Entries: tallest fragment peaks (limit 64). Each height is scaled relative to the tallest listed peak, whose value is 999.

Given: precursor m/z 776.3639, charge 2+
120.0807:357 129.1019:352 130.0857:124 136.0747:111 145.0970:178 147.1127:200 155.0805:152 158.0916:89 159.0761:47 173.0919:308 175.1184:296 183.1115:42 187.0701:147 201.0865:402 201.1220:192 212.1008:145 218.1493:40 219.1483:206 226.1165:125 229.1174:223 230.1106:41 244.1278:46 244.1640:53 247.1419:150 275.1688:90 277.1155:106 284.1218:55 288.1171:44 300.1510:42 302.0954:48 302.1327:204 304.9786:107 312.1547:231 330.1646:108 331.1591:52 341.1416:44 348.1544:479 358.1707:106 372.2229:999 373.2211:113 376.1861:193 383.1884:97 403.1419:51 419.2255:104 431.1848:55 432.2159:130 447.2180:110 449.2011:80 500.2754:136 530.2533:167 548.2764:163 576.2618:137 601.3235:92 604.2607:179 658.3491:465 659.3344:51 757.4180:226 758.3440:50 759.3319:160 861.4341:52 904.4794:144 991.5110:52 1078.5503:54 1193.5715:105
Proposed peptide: ATGEDSSFVGTGAPGAK (confidence 99%)
Modified residues: none
Molecular formula: C65H102N18O26
Precursor error: -5.2 ppm
Cleavages seen: 14 of 16
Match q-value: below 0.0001
From protein: Predicted gene 9 (Gm9, Q3UKW5)
Protein positions: 55-71
Measured neutral mass: 1550.713 Da
Order not fixed by the main ion series: A1-T2, G12-A13
Fragment assignments:
120.0807: Imm-F
129.1019: y(1)-H2O
130.0857: y(1)-NH3
145.0970: a(2)
147.1127: y(1)
155.0805: b(2)-H2O
159.0761: int TG
173.0919: b(2)
187.0701: int GE
201.1220: y(2)-NH3
212.1008: b(3)-H2O
218.1493: y(2)
219.1483: int FV-CO
226.1165: int GAP
230.1106: b(3)
247.1419: int FV
275.1688: y(3)
288.1171: int TGE
302.0954: int GED
341.1416: b(4)-H2O
372.2229: y(4)
403.1419: int TGED
500.2754: y(6)
601.3235: y(7)
658.3491: y(8)
757.4180: y(9)
904.4794: y(10)
991.5110: y(11)
1078.5503: y(12)
1193.5715: y(13)

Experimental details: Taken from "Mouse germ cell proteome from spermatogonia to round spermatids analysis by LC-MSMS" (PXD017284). Biological source: Mus musculus. Digestion enzyme: trypsin. Acquired on Q Exactive HF with HCD.